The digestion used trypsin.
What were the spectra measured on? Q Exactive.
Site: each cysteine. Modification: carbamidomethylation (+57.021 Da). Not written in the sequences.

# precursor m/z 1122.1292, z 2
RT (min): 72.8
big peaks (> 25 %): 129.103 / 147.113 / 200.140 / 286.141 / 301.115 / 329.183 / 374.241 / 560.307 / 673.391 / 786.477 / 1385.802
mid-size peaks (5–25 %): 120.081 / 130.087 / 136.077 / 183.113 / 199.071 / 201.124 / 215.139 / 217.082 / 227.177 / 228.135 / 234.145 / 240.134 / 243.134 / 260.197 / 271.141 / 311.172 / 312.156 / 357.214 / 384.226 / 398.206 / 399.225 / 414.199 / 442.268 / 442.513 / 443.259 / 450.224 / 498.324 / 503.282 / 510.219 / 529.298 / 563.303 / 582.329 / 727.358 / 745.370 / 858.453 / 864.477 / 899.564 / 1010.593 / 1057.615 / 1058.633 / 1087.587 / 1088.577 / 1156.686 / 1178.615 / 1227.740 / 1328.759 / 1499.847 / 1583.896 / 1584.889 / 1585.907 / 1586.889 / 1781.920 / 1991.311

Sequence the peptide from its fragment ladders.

In neutral form, the 2+ precursor at m/z 1122.1292 has a mass of 2242.244 Da.

From a start of water plus a proton (19.018), the y ions read from the C-terminal end:
y1 147.113: +128.095 = K
y2 260.197: +113.084 = L/I
y3 374.241: +114.044 = N
y4 503.282: +129.041 = E
y5 560.307: +57.025 = G
y6 673.391: +113.084 = L/I
y7 786.477: +113.086 = L/I
y8 899.564: +113.087 = L/I
y10 1057.615: +158.051 = a mass that would fit A + S, or G + T
y11 1156.686: +99.071 = V
y12 1227.740: +71.054 = A
y14 1385.802: +158.062 = a mass that would fit A + S, or G + T
y16 1585.907: +200.105 = a mass that would fit L/I + S, or T + V
Remaining mass between the last y ion and MH+: 657.34 = residues not identified by this step

With a proton (1.007) as the starting point, the b ladder from the N-terminus reads:
b2 200.140: +199.133 = a mass that would fit A + K
b3 329.183: +129.043 = E
b4 442.268: +113.085 = L/I
b5 529.298: +87.030 = S
b7 745.370: +216.072 = a mass that would fit D + T, or E + S
b8 858.453: +113.083 = L/I

Joining the ladders at b 529.298 and y 1585.907: 129.05 = E
Joining the ladders at b 745.370 and y 1585.907: 87.02 = S

Together the steps give {199.133}ELSESL{158.062}AV{158.051}LLLGENLK, with each open stretch written as its mass. Leu and Ile weigh the same, so both are written L.

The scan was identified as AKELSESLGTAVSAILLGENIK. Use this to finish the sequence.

AK accounts for the 199.133 gap (calc. 199.132).
GT accounts for the 158.062 gap (calc. 158.069).
SA accounts for the 158.051 gap (calc. 158.069).
Its calculated mass is 2242.242 Da, and the precursor gives 2242.244.

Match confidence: very high, 99%
Annotation: 129.10 -> y1-18, 130.09 -> y1-17, 147.11 -> y1, 183.11 -> b2-17, 199.07 -> SE-18 internal, 200.14 -> b2, 201.12 -> LS internal, 215.14 -> EL-28 internal, 217.08 -> SE internal, 227.18 -> IL internal, 228.14 -> NI internal, 243.13 -> EL internal, 260.20 -> y2, 301.12 -> GEN internal, 311.17 -> b3-18, 312.16 -> b3-17, 329.18 -> b3, 357.21 -> y3-17, 374.24 -> y3, 414.20 -> LGEN internal, 442.27 -> b4, 503.28 -> y4, 529.30 -> b5, 560.31 -> y5, 673.39 -> y6, 727.36 -> b7-18, 745.37 -> b7, 786.48 -> y7, 858.45 -> b8, 899.56 -> y8, 1057.62 -> y10, 1156.69 -> y11, 1227.74 -> y12, 1328.76 -> y13, 1385.80 -> y14, 1585.91 -> y16